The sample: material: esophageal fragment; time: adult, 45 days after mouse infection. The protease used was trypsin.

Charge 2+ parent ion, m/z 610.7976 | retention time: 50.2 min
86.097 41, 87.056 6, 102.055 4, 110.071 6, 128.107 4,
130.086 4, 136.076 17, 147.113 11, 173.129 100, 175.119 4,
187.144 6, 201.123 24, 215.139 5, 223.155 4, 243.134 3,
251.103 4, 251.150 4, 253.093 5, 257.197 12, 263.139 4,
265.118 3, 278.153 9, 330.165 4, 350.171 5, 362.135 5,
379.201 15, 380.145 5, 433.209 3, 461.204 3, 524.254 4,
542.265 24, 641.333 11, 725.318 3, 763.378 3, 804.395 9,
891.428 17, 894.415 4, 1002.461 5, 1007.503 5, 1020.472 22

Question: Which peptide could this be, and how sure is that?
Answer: SLESYVYTMK
Estimated confidence: firm

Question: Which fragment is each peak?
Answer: 86.097 [immonium L/I], 102.055 [immonium E], 130.086 [y1-17], 136.076 [immonium Y], 147.113 [y1], 173.129 [a2], 201.123 [b2], 215.139 [int. LE-28], 243.134 [int. LE], 251.103 [int. SY], 263.139 [int. YV], 265.118 [int. YT], 278.153 [y2], 330.165 [b3], 350.171 [int. SYV], 362.135 [int. ESY-18], 379.201 [y3], 380.145 [int. ESY], 524.254 [y4-18], 542.265 [y4], 641.333 [y5], 804.395 [y6], 891.428 [y7], 1002.461 [y8-18], 1020.472 [y8]

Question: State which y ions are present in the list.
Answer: y1, y2, y3, y4, y5, y6, y7 and y8.

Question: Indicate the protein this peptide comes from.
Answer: Heat shock 70 kDa protein homolog (P08418), residues 539 to 548 (other genes whose proteins hold it: 4).